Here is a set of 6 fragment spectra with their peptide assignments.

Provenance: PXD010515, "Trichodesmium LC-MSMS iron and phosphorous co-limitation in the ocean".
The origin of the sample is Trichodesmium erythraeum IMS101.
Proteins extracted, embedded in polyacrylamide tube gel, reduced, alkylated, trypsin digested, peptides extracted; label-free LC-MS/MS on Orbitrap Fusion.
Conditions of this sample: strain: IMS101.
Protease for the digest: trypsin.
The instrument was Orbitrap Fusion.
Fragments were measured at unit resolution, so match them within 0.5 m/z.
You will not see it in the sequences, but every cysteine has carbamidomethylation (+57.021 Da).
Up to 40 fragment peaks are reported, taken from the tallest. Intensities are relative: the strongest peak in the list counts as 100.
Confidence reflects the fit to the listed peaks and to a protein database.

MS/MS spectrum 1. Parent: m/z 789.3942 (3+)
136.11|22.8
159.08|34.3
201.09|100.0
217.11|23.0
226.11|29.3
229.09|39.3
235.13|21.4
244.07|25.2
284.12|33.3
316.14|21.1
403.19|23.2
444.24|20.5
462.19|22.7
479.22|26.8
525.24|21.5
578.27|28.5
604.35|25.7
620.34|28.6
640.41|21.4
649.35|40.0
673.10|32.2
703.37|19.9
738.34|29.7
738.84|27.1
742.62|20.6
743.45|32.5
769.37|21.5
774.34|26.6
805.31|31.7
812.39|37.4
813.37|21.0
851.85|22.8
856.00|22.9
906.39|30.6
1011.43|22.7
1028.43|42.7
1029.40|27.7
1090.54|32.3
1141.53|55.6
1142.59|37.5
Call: DLGWDKPQGLEVSEYAVNFAK - fairly high
Intensity explained: 39% | Source protein: Methyltransferase type 11 (Tery_1348, Q116B3) | Neutral mass: 2365.161 Da
Matched peaks: Imm-Y = 136.11; Imm-W = 159.08; a2+ = 201.09; b2+ = 229.09; a4+ = 444.24; y4-NH3+ = 462.19; y4+ = 479.22; y5+ = 578.27; y6+ = 649.35; y7+ or b7+ = 812.39; y9-NH3+ = 1011.43; y9+ = 1028.43; y9+ 13C = 1029.40

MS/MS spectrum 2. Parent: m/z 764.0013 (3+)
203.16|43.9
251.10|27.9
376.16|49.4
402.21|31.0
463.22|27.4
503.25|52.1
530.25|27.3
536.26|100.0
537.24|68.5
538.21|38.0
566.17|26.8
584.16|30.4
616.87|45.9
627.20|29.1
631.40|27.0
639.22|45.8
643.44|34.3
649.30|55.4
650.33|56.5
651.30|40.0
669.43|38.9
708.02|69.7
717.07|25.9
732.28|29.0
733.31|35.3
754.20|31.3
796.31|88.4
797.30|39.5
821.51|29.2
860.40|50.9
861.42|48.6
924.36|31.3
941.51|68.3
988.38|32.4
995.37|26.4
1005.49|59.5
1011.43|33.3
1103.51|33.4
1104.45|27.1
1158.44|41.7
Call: VMSYIESGQQDGAQM[+15.9949]LCGGSR - fairly high
Intensity explained: 36% | Source protein: Aldehyde dehydrogenase (Acceptor) (Tery_2599, Q111M9) | Neutral mass: 2288.982 Da
Matched peaks: a2+ = 203.16; y4+ = 376.16; b4-H2O+ = 463.22; y5+ = 536.26; a5+ = 566.17; y11++ = 584.16; y6-H2O+ = 631.40; y6+ = 649.30; y14-NH3++ or y14-H2O++ = 732.28; y7+ = 796.31; y7+ 13C = 797.30; b15++ = 821.51; y8+ = 924.36; y9+ or b9+ = 995.37

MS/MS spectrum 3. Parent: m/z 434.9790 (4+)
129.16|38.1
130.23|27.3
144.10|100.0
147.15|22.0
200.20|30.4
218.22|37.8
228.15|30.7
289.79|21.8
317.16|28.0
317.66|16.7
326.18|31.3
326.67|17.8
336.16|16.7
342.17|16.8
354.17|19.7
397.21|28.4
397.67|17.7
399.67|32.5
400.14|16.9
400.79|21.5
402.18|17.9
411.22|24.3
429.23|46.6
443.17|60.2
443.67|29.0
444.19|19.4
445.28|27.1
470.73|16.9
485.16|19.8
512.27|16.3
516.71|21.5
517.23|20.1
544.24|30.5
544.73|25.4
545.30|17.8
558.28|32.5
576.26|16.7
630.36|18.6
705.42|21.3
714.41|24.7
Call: RRPGPSM[+15.9949]SM[+15.9949]FLNIAK - high
Intensity explained: 37% | Source protein: Uncharacterized protein (Tery_3548, Q10YP0) | Neutral mass: 1735.887 Da
Matched peaks: a1+ = 129.16; y1+ = 147.15; y2-H2O+ = 200.20; y2+ = 218.22; b6++ = 326.18; b7++ = 399.67; b8++ = 443.17; y4+ = 445.28; y8++ = 470.73; b9++ = 516.71; y9++ = 544.24; y5+ = 558.28; y6+ = 705.42

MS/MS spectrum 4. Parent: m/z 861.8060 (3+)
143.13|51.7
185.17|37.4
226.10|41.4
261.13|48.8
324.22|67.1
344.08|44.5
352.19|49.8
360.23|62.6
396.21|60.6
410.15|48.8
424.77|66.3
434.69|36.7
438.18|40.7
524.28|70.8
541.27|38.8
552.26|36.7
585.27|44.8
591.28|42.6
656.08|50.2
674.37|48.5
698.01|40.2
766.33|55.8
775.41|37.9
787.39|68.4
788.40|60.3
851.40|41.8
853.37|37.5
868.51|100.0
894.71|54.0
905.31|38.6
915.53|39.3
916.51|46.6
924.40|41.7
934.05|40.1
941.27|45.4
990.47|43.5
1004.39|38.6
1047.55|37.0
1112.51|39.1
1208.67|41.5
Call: QTPAPIIFLTAADTDIQTLAAAVNK - fairly high
Intensity explained: 18% | Source protein: Hydrogenobyrinic acid a,c-diamide cobaltochelatase (Tery_0132, Q11A47) | Neutral mass: 2582.396 Da
Matched peaks: y2+ = 261.13; y3+ = 360.23; y8+ = 787.39; b8+ = 868.51; y9+ = 915.53; b22++ = 1112.51

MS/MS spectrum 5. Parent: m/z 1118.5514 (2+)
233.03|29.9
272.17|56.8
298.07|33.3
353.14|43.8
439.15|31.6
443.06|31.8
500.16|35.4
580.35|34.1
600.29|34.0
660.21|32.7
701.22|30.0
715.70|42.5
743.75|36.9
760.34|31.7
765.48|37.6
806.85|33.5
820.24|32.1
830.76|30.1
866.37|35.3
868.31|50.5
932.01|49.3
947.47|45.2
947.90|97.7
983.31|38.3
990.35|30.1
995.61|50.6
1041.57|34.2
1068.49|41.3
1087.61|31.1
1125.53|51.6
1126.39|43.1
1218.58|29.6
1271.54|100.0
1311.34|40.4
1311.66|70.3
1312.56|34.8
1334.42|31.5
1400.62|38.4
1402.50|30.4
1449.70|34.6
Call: AAEAPGAGYHWGMATPSPVLPR - fairly high
Intensity explained: 28% | Source protein: IMP dehydrogenase subunit (Tery_3306, Q10ZB2) | Neutral mass: 2235.088 Da
Matched peaks: y2+ or b3+ = 272.17; y7+ = 765.48; y8+ = 866.37; y18++ = 947.47; y19++ or b20++ = 983.31; y10+ = 1068.49; y11+ = 1125.53; y11+ 13C = 1126.39; y12+ = 1311.66; y12+ 13C = 1312.56

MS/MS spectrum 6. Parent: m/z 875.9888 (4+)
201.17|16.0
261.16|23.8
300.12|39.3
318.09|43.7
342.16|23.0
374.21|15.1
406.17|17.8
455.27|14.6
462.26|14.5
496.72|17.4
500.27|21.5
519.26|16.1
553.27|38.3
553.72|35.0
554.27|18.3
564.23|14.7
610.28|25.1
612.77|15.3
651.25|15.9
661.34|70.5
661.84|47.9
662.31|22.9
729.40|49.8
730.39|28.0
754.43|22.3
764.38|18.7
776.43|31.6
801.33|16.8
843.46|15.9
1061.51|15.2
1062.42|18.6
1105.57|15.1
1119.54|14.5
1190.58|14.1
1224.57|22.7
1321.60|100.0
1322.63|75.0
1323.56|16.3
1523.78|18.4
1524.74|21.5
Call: LPMLLTANHNIILYEIKPQQQQAVEQILNK - fairly high
Intensity explained: 24% | Source protein: Sulfite reductase [ferredoxin] (Tery_3544, Q10YP3) | Neutral mass: 3499.926 Da
Matched peaks: y2+ = 261.16; b3+ = 342.16; y3+ = 374.21; b4+ = 455.27; b9++ = 496.72; b10++ = 553.27; b11++ = 610.28; b6-H2O+ = 651.25; y7+ = 843.46; b10+ = 1105.57; a11+ or y20-NH3++ = 1190.58; y13+ = 1523.78; y13+ 13C = 1524.74